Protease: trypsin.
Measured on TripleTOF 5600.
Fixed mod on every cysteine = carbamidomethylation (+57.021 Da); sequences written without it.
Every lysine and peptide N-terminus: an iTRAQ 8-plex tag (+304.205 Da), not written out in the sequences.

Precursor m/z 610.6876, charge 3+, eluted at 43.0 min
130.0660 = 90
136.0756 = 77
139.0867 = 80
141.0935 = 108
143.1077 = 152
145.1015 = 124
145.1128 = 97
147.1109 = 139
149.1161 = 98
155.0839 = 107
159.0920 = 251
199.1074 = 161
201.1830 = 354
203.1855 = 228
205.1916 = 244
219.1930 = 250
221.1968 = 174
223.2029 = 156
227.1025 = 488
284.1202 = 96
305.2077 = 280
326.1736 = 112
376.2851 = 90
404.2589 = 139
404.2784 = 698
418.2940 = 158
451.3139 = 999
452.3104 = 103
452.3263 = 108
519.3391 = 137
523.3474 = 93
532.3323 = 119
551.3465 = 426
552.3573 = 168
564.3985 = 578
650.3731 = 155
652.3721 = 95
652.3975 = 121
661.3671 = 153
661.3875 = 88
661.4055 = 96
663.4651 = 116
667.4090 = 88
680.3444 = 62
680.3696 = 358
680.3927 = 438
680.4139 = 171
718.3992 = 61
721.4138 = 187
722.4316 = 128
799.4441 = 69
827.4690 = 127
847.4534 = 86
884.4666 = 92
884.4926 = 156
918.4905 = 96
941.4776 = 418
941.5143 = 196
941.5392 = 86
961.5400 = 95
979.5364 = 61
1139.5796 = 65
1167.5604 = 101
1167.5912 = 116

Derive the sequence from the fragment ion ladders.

A precursor at m/z 610.6876 with charge 3+ means a neutral mass of 1829.041 Da.

y ions in order from the C-terminus, measured from water plus a proton (19.018):
y1 451.3139: +432.2961 = K(+304.21)
y2 564.3985: +113.0846 = L/I
y3 663.4651: +99.0666 = V
MH+ exceeds the last y ion by 1166.58, corresponding to residues not identified by this step

b ladder as read from the N-terminus, with a proton (1.007) as the base:
b1 404.2784: +403.2711 = V with the terminal +304.21
b2 551.3465: +147.0681 = F
b3 680.3927: +129.0462 = E
b4 827.4690: +147.0763 = F
b5 884.4926: +57.0236 = G
b6 941.5143: +57.0217 = G
b8 1167.5912: +226.0769 = a mass that would fit E + P
Beyond the last b ion, up to the whole peptide (MH+, less water): 644.45 = residues not identified by this step

Sequence with mass gaps: VFEFGG<226.0769>VLK. L = Leu or Ile.

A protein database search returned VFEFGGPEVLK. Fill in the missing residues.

226.0769: PE, 226.095 by calculation
Calculated mass 1829.055 Da; observed 1829.041 Da.

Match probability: 99%
Fragment assignments:
* 451.3139 = y1+
* 404.2784 = b1+
* 564.3985 = y2+
* 680.3927 = b3+
* 551.3465 = b2+
* 941.5143 = b6+
* 884.4926 = b5+
* 827.4690 = b4+
* 652.3975 = a3+
* 663.4651 = y3+
* 1167.5912 = b8+
* 284.1202 = GPE internal
* 523.3474 = a2+
* 376.2851 = a1+